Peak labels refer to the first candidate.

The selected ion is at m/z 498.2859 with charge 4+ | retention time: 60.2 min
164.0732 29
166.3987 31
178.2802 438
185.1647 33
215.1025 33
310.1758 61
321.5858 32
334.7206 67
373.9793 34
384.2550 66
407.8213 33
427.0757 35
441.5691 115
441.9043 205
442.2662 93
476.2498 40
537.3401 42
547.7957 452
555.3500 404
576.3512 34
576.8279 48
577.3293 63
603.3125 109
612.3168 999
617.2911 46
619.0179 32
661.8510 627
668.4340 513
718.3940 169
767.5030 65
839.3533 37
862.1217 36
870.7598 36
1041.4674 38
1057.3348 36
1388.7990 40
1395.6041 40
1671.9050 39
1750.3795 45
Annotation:
| m/z | ion |
|---|---|
| 310.1758 | y2 |
| 547.7957 | y9++ |
| 612.3168 | y10++ |
| 661.8510 | y11++ |
| 441.5691 | y11+++ |
| 718.3940 | y12++ |
| 442.2662 | b4 |
| 555.3500 | b5 |
| 668.4340 | b6 |
| 334.7206 | b6++ |
| 767.5030 | b7 |
| 384.2550 | b7++ |
| 603.3125 | y10-H2O++ |
| 537.3401 | b5-H2O |
Proposed peptides:
1. KLEALLVEGERIESIYK (prob. 90%)
Modified residues: none
Formula: C90H152N22O28
Theoretical neutral mass: 1989.1146 Da
Error: -0.1 ppm
Bonds covered: 6 of 16
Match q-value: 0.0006
Protein match: Uncharacterized protein YozO (yozO, O31847)
Protein positions: 14-30
Measured neutral mass: 1989.114 Da

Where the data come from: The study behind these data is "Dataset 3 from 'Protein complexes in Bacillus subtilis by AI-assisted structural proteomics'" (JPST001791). Taxon: Bacillus subtilis subsp. subtilis str. 168. Experimental condition: strain: 168; material: cells, soluble proteome; treatment: in-cell crosslinking with DSSO; extract: crosslinked peptides enriched by cation exchange and size exclusion chromatography. The protein sample was treated with trypsin for digestion. The instrument used was Orbitrap Fusion Lumos.